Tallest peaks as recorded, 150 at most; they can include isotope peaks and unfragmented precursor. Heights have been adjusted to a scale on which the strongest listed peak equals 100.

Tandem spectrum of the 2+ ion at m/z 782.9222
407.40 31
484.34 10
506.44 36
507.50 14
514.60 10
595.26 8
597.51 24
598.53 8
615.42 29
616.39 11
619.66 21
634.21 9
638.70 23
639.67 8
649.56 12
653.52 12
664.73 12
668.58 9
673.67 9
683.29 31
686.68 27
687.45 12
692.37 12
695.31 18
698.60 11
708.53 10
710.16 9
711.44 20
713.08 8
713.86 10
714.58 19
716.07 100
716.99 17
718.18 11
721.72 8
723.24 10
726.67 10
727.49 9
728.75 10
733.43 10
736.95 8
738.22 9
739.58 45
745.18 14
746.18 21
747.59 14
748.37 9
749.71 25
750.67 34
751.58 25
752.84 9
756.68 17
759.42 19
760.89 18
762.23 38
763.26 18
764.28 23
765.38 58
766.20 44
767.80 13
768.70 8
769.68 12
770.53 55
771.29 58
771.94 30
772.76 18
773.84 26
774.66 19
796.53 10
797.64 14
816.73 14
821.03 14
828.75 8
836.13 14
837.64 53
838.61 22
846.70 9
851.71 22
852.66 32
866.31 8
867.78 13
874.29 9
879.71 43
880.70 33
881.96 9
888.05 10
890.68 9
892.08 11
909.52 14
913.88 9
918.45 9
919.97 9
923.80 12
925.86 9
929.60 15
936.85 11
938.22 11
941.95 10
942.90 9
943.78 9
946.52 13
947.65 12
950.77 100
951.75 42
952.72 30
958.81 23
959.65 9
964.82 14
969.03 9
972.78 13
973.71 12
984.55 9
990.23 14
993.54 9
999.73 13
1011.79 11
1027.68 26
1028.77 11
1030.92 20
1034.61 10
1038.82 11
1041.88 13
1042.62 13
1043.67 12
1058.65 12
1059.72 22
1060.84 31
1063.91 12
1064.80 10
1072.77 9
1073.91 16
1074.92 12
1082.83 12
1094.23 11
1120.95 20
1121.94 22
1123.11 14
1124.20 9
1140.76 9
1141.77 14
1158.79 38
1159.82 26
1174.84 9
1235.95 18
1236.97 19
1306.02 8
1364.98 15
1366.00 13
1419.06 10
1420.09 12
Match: SLEDGLAEMLVFLK
Est. probability: 99%
Modified residues: none | Intensity explained: 25% | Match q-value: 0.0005
Labelled peaks: 407.40 is y3; 484.34 is b5-H2O; 506.44 is y4; 507.50 is y4 13C; 597.51 is b6-H2O; 598.53 is b6-H2O 13C; 615.42 is b6; 616.39 is b6 13C; 619.66 is y5; 683.29 is y12++; 739.58 is y13++; 750.67 is y6; 879.71 is y7; 946.52 is b9; 950.77 is y8; 951.75 is y8 13C; 1059.72 is b10; 1063.91 is y9; 1064.80 is y9 13C; 1120.95 is y10; 1140.76 is b11-H2O; 1158.79 is b11; 1159.82 is b11 13C; 1235.95 is y11; 1364.98 is y12; 1366.00 is y12 13C; 1419.06 is b13

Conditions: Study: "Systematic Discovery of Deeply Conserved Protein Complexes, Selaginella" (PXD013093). The analysed material came from Selaginella moellendorffii. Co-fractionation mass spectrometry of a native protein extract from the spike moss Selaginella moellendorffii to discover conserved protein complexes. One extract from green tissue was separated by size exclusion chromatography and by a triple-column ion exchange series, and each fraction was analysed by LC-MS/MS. Conditions of this sample: run type: fraction series; material: green tissue; extract: native protein extract, size exclusion chromatography; fraction: SEC fraction 23. The sample was digested using trypsin. Which instrument? Orbitrap Fusion Lumos. Fragment tolerance: 0.5 m/z.